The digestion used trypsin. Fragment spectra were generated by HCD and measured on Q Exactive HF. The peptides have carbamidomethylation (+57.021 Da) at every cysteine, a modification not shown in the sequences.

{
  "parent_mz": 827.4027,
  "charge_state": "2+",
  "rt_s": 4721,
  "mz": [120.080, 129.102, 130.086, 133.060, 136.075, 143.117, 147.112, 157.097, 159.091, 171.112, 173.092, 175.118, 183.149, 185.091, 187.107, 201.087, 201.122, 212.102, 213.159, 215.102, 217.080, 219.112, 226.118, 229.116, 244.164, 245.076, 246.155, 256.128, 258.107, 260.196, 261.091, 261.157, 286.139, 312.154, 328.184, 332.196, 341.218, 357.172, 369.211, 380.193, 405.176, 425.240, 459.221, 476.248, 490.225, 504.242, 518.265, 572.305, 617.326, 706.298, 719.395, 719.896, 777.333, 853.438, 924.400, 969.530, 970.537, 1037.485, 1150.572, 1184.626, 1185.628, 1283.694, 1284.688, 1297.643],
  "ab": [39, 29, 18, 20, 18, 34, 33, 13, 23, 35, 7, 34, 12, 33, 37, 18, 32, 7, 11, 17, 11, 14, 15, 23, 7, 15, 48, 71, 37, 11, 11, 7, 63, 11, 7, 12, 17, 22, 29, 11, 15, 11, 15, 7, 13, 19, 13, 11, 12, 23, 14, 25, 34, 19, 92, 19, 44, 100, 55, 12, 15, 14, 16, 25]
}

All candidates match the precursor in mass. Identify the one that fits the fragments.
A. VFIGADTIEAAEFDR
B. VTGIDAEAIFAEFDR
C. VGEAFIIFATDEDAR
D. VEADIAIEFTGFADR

VGEAFIIFATDEDAR (C).

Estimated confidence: confident
Annotated peaks: 120.080: immonium F, 129.102: a2, 157.097: b2, 173.092: int. AT, 175.118: y1, 201.087: int. EA, 217.080: int. TD, 219.112: int. AF, 245.076: int. DE, 246.155: y2, 258.107: int. GEA, 261.157: int. FI, 286.139: b3, 332.196: int. AFI, 357.172: b4, 405.176: int. GEAF, 476.248: a5, 490.225: y4, 504.242: b5, 617.326: b6, 706.298: y6, 777.333: y7, 924.400: y8, 1037.485: y9, 1150.572: y10, 1297.643: y11